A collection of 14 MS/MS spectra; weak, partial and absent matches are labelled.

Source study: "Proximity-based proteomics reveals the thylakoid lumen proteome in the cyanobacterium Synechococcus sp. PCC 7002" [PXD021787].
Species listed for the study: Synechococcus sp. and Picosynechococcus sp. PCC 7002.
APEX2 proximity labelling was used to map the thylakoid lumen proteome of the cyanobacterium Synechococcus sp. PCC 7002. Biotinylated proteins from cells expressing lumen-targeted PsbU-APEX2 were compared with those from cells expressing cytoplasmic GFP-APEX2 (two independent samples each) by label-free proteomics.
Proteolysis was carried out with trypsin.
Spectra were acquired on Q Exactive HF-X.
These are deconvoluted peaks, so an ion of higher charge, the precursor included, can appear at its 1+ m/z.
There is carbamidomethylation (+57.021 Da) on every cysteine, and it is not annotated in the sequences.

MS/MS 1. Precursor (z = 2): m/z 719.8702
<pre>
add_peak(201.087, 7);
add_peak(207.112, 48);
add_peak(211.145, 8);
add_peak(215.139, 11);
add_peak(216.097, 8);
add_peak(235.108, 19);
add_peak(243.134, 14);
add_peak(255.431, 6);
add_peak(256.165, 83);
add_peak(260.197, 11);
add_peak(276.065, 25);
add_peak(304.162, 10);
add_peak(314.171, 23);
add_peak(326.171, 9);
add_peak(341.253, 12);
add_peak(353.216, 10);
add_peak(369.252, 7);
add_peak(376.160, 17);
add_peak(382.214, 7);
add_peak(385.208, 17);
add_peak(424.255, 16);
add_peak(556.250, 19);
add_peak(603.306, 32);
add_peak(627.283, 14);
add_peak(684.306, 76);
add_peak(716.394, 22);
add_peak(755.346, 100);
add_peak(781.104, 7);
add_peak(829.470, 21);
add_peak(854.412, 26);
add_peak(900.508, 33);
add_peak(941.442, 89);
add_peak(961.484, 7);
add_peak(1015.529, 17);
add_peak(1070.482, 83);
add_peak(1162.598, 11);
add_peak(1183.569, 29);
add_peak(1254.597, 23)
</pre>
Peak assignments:
ion	m/z
internal AY-CO	207.112
internal LE-CO	215.139
internal AY	235.108
internal LE	243.134
b3	256.165
internal ALE	314.171
a4	341.253
b4	369.252
y2-NH3	376.160
y3	556.250
y4	627.283
y5	684.306
y6	755.346
y7	854.412
y8	941.442
y9	1070.482
y10	1183.569
y11	1254.597
Best candidate: AIALESVAGAYW(+31.99)R
Probability correct: 0.85
Modifications: dioxidation on W12 | Mass error: +0.4 ppm | Intensity explained: 71%

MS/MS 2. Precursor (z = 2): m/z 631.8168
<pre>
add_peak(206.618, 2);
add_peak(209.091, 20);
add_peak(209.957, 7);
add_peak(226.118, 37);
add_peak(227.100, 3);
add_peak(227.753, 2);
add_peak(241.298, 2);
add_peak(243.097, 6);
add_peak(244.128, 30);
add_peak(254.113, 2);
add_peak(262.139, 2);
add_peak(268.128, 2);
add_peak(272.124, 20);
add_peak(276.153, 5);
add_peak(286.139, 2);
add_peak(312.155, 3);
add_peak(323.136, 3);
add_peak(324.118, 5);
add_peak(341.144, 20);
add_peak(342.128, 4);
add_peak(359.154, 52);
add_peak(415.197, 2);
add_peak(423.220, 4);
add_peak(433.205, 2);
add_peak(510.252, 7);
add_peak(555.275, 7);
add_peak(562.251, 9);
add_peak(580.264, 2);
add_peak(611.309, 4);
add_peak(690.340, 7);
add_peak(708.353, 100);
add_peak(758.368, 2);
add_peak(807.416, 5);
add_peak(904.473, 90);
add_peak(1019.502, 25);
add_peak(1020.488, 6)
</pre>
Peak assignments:
ion	m/z
b2-H2O	226.118
b2-NH3	227.100
b2	244.128
internal PTS-H2O	268.128
y2	276.153
internal PTS	286.139
internal DPV	312.155
b3-H2O	341.144
b3-NH3	342.128
b3	359.154
y3	423.220
internal PTSF	433.205
y4	510.252
b5	555.275
internal PTSFE	562.251
y5	611.309
y6-H2O	690.340
y6	708.353
y7	807.416
y8	904.473
y9	1019.502
Best candidate: DKDPVPTSFEK
Probability correct: 0.99
Modifications: none | Mass error: +0.0 ppm | Intensity explained: 84%

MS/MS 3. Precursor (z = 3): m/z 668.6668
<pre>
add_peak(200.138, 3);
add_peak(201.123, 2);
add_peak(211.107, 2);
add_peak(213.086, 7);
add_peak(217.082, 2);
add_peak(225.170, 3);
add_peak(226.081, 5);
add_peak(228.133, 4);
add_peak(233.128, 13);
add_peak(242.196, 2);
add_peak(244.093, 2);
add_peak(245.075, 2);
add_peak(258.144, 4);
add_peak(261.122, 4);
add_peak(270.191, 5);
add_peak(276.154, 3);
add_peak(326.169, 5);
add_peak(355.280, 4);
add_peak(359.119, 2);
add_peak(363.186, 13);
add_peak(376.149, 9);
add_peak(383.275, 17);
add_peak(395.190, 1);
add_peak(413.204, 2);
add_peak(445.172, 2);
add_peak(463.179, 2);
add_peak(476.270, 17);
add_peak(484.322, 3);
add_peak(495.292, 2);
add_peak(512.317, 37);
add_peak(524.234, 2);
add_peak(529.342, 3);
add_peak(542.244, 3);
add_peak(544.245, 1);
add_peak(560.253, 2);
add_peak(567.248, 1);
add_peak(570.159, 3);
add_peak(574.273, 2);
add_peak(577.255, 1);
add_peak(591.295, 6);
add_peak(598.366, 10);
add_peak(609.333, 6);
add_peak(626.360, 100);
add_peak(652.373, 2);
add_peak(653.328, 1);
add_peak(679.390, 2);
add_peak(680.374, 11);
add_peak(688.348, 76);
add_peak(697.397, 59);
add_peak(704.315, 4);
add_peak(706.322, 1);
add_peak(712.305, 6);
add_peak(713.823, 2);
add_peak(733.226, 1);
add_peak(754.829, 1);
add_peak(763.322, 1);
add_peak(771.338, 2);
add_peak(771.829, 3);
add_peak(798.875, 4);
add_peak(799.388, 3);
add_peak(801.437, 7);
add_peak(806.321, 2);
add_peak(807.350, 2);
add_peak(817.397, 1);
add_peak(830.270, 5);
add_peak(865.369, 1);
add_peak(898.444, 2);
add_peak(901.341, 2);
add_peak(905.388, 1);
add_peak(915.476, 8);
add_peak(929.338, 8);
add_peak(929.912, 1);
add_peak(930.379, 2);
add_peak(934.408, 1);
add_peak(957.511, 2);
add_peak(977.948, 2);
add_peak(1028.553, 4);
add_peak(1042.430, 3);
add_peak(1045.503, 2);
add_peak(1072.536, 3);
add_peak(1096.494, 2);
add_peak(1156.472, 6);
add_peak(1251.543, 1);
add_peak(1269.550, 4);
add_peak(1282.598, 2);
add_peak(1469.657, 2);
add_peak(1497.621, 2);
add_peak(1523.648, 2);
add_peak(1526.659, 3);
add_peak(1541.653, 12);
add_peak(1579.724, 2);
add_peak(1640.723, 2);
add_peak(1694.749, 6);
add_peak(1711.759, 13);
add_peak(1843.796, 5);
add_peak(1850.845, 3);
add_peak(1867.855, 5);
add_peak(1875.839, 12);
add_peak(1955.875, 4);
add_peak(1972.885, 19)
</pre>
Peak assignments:
ion	m/z
y2-H2O	258.144
y2	276.154
internal IPD	326.169
y3	363.186
internal PYD	376.149
internal PDLS	413.204
internal PYDS	463.179
y4	476.270
internal PDLSE	542.244
y5-NH3	574.273
y5	591.295
y6	688.348
y7	801.437
y8-NH3	898.444
y8	915.476
y9	1028.553
Best candidate: APYDSVEDVLNIPDLSEK
Probability correct: 0.90
Modifications: none | Mass error: +2.5 ppm | Intensity explained: 24%

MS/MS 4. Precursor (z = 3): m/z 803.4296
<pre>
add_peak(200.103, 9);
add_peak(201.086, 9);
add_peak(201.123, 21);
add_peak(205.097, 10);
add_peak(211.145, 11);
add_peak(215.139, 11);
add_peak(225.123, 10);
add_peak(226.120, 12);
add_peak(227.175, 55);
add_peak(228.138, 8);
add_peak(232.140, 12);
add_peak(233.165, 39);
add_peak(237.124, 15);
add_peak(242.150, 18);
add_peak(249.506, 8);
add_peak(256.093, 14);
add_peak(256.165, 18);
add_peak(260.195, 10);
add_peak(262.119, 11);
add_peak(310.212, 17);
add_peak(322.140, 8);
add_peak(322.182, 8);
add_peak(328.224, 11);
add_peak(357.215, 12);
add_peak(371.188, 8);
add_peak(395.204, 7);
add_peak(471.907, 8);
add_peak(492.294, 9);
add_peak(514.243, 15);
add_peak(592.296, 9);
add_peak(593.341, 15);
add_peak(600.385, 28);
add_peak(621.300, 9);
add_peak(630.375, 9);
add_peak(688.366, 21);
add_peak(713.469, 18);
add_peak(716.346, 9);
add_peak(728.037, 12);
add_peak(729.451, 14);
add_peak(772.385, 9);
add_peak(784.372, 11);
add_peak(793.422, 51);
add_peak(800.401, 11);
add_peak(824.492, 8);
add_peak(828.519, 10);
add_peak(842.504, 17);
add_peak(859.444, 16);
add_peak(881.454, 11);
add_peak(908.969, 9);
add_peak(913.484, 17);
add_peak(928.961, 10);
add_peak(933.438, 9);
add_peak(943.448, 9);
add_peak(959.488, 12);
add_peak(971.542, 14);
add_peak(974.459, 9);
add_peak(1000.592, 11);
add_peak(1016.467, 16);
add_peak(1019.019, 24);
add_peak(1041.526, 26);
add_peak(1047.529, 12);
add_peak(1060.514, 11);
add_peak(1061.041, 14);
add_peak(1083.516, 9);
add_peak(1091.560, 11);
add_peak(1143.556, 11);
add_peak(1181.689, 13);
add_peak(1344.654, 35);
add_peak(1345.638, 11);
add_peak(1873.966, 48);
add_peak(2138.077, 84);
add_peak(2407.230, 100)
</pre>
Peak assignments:
ion	m/z
b2	227.175
b3-H2O	310.212
b3	328.224
y6	600.385
y7	713.469
y21+++	728.037
y8-H2O	824.492
y8	842.504
y17++	881.454
y19++	959.488
y9	971.542
y21++	1091.560
y11	1181.689
Best candidate: LITYGVVAGDVTPIEEIGLVGVR with a calcium ion in place of two protons (+37.947 Da); the site is not settled
Probability correct: 0.40

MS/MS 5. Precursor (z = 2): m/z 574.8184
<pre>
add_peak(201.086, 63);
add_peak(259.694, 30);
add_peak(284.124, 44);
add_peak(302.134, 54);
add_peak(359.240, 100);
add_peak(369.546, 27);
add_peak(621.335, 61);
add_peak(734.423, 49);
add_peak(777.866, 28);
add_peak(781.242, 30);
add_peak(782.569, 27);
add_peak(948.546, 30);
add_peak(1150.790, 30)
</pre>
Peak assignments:
ion	m/z
b2	201.086
b3-H2O	284.124
b3	302.134
y3	359.240
y5	621.335
y6	734.423
y8	948.546
Best candidate: AETLLFN(+0.98)ALR
Probability correct: 0.99
Modifications: deamidation on N7 | Mass error: -1.3 ppm | Intensity explained: 70%

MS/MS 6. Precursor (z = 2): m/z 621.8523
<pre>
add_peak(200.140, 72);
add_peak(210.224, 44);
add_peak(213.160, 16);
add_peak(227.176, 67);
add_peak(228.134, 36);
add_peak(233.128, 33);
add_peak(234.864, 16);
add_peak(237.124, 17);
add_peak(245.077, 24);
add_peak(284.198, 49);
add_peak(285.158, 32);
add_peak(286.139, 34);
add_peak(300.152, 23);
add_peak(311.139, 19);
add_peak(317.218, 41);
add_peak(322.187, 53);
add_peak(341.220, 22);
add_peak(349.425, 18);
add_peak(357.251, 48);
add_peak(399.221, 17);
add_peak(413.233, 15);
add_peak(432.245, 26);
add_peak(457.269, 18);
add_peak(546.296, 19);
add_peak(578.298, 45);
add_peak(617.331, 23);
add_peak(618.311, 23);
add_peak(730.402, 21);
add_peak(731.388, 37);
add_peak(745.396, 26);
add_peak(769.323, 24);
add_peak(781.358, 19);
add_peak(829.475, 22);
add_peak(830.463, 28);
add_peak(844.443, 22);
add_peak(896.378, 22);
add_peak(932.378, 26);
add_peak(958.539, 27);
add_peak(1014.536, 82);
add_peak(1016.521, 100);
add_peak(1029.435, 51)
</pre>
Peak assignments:
ion	m/z
b2	227.176
b3	284.198
internal GEV	286.139
y3	317.218
internal LGEV	399.221
b4	413.233
y4	432.245
y6	618.311
y7	731.388
y8	830.463
y10	1016.521
Best candidate: ILGEVIADN(+0.98)GLK
Probability correct: 0.99
Modifications: deamidation on N9 | Mass error: +2.7 ppm | Intensity explained: 32%

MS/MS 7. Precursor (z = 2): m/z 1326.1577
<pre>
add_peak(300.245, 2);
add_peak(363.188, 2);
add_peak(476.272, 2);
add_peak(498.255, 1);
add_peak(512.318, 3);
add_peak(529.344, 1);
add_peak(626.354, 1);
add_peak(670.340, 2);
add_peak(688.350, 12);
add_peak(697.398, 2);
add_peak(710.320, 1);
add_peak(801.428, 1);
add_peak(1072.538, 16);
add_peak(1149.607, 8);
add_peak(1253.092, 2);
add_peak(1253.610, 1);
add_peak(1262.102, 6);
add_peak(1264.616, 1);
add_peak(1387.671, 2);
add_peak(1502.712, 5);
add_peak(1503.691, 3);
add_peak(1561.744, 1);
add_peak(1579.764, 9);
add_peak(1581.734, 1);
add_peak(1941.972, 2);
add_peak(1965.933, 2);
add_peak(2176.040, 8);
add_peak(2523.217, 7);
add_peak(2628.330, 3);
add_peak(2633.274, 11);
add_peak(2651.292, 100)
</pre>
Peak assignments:
ion	m/z
y3	363.188
y4	476.272
b4	512.318
b5	626.354
y12-H2O++	688.350
b6	697.398
y6	710.320
b9	1072.538
y10	1149.607
b22++	1253.092
y11	1264.616
b12	1387.671
b13	1502.712
y14-H2O	1561.744
y14	1579.764
b17	1941.972
b19	2176.040
precursor	2651.292
Best candidate: RIIENAPYDSVEDVLNIPDLSEK with a sodium ion in place of a proton (+21.982 Da); the site is not settled
Probability correct: 0.40

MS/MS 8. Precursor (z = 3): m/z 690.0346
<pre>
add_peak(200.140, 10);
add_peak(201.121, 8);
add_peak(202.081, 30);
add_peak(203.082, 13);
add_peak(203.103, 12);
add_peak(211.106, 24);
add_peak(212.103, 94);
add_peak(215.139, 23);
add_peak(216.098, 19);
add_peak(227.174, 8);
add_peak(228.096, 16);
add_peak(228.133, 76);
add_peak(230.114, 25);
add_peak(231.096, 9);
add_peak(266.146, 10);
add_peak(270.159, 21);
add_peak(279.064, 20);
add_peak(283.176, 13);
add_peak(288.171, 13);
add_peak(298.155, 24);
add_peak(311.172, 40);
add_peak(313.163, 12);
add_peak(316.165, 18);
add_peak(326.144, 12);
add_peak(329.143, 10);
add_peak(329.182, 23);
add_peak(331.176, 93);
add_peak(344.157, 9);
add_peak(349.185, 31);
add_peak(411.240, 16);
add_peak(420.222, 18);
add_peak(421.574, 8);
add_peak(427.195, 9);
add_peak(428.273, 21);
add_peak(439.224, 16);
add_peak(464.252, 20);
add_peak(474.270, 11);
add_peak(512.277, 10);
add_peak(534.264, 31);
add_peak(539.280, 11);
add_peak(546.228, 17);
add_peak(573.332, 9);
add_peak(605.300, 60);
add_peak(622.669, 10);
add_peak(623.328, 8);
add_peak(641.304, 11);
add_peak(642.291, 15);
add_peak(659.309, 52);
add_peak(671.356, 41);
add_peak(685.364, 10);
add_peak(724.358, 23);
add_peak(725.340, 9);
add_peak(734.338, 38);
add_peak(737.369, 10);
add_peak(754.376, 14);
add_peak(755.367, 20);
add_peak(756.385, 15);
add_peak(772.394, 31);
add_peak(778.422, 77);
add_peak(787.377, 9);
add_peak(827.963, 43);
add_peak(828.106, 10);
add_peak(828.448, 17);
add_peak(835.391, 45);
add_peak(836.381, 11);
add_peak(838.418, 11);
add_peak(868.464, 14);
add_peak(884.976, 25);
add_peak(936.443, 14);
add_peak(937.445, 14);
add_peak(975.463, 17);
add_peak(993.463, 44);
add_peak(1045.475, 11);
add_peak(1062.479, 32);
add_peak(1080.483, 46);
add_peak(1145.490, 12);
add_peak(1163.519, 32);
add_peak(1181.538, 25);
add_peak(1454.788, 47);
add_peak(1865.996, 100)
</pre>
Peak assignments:
ion	m/z
b2	202.081
internal PNV	311.172
internal NPN	326.144
y3-NH3	411.240
y3	428.273
y8++	464.252
y17+++	622.669
y12++	671.356
y14++	778.422
y15++	827.963
y16++	884.976
y13	1454.788
y17	1865.996
Best candidate: SNPNVTLSLVDLEGAEPRR selected as M+1
Probability correct: 0.99
Modifications: none | Intensity explained: 25%

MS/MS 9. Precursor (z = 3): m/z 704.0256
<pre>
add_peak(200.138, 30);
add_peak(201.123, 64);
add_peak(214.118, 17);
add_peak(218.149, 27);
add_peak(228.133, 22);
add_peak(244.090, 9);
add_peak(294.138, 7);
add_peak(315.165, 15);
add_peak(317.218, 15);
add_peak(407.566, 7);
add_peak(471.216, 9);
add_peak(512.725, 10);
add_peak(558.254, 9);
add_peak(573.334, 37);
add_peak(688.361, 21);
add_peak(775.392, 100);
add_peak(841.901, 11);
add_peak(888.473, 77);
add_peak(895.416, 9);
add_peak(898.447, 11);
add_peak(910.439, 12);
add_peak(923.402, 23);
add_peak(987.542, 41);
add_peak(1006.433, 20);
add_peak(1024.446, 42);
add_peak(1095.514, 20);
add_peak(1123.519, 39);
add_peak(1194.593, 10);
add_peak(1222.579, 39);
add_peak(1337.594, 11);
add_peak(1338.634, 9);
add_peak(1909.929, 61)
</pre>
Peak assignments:
ion	m/z
y2-H2O	200.138
b2	201.123
internal VN	214.118
y2	218.149
internal NL	228.133
internal DQ	244.090
b3	315.165
y3	317.218
internal DQQV	471.216
y5	573.334
y6	688.361
y7	775.392
y15++	841.901
y8	888.473
y16++	898.447
b8	923.402
y9	987.542
b9-H2O	1006.433
b9	1024.446
b10	1123.519
a11	1194.593
b11	1222.579
y17	1909.929
Best candidate: TVNLNETETVVLSDQQVAK + a sodium ion in place of a proton (+21.982 Da) (site open)
Probability correct: 0.90

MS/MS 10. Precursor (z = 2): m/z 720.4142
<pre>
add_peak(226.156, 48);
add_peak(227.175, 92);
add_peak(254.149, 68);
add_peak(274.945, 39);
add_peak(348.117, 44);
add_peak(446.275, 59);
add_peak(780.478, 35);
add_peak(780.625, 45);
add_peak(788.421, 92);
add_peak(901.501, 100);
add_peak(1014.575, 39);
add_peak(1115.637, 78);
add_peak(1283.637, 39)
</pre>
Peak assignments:
ion	m/z
a3	226.156
internal LL	227.175
b3	254.149
y4	446.275
y7	788.421
y8	901.501
y9	1014.575
y10	1115.637
Best candidate: GPVATLLVQN(+0.98)GTLR
Probability correct: 0.90
Modifications: deamidation on N10 | Mass error: -0.4 ppm | Intensity explained: 74%

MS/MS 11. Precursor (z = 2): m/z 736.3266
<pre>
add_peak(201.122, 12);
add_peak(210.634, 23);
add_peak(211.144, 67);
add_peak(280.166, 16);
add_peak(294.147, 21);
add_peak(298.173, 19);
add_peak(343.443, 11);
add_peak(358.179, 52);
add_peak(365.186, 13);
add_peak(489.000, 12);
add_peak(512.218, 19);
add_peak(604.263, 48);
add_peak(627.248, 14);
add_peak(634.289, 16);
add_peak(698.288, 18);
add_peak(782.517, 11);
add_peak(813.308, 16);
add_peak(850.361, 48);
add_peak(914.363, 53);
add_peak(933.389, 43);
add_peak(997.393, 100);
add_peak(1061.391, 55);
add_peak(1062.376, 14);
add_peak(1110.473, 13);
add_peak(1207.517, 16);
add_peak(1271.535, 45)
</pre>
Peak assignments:
ion	m/z
b2	201.122
b3-H2O	280.166
b3	298.173
internal PIM(+15.99)	358.179
y4	512.218
y5	627.248
y6	698.288
y7	813.308
y8	914.363
y9-CH4SO	997.393
y9	1061.391
y10-CH4SO	1110.473
y11	1271.535
Best candidate: LSPIM(+15.99)TDADMAM(+31.99)K
Probability correct: 0.50
Could also be: LSPIM(+15.99)TDADM(+31.99)AMK, probability 0.35
Too few site-determining ions to place the modification firmly.

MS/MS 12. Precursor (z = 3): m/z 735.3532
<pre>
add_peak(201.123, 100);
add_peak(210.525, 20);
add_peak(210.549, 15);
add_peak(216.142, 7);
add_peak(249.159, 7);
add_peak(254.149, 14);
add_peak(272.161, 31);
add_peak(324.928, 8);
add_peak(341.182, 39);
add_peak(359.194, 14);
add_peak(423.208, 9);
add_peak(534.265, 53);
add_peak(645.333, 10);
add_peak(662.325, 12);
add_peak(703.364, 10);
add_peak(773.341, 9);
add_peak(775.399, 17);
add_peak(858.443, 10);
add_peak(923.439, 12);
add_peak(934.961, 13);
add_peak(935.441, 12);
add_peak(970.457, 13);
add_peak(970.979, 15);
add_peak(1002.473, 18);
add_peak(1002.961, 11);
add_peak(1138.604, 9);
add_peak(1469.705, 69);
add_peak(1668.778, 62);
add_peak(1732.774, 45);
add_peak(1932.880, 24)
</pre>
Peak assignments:
ion	m/z
b2	201.123
b3-H2O	254.149
b3	272.161
b4-H2O	341.182
b4	359.194
y4	534.265
y5	662.325
y6	775.399
y7-CH4SO	858.443
y16++	923.439
y18++	1002.473
y15-CH4SO	1668.778
y15	1732.774
y17	1932.880
Best candidate: SLASISTPDSSTIM(+15.99)IQPFDR with a sodium ion in place of a proton (+21.982 Da); the site is not settled
Probability correct: 0.40

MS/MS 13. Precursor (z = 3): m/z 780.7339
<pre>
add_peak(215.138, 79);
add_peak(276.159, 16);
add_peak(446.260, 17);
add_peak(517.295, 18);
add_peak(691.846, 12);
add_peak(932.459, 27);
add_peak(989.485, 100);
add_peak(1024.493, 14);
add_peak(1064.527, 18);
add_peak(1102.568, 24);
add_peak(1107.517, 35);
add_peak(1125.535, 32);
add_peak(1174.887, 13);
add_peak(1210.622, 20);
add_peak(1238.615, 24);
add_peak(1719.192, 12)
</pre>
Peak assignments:
ion	m/z
b2	215.138
y4	446.260
y5	517.295
y10	932.459
y11	989.485
b11	1024.493
y12	1102.568
b12-H2O	1107.517
b12	1125.535
a13	1210.622
b13	1238.615
Best candidate: TLAGATETGTVTIIGGGDSVAAVEK plus a sodium ion in place of a proton (+21.982 Da), site not determined
Probability correct: 0.40

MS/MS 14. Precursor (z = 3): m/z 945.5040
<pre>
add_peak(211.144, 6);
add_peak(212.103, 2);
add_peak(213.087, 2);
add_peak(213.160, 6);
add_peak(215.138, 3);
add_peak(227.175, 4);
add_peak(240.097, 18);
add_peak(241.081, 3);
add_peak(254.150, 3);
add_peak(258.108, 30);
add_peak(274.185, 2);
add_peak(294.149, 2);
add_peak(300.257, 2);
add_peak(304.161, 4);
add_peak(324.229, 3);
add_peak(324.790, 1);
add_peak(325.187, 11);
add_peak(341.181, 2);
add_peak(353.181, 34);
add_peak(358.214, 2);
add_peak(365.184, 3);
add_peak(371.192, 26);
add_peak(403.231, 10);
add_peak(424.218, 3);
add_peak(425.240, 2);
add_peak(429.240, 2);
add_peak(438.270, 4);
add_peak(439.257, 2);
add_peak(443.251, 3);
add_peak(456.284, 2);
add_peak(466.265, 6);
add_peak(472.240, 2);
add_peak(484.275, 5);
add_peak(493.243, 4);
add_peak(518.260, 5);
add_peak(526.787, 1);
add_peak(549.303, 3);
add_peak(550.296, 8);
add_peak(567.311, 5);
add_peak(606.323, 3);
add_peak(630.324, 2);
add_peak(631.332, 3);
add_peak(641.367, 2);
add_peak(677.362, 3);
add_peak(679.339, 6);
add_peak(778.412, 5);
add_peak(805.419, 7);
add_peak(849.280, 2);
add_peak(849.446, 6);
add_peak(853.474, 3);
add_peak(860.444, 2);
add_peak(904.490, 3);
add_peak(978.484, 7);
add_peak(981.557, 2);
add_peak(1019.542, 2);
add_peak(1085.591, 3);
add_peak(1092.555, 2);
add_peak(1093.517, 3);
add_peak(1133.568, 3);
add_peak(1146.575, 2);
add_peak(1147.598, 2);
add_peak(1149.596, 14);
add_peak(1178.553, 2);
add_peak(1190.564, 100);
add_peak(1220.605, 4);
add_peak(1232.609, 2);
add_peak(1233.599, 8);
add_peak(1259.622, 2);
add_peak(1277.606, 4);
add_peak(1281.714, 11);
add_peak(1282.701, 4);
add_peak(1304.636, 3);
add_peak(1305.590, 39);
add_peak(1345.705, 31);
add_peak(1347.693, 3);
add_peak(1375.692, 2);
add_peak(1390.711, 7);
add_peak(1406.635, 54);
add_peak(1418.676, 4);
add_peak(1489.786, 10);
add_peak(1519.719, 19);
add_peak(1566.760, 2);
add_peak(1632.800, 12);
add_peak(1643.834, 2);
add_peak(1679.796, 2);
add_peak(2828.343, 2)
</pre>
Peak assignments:
ion	m/z
b2	213.160
y2	294.149
y3	365.184
y4	493.243
y5	606.323
y6	677.362
y7	805.419
y8	904.490
b9	1019.542
y11-CH4SO	1085.591
y10	1092.555
b10	1133.568
y11	1149.596
b11	1220.605
y13-CH4SO	1281.714
y13	1345.705
b13	1390.711
b14	1489.786
Best candidate: VLN(+0.98)GLKETYNSLGVPVGSTVQAIQAM(+15.99)K
Probability correct: 0.85
Modifications: deamidation on N3 and oxidation on M26 | Mass error: +0.2 ppm | Intensity explained: 18%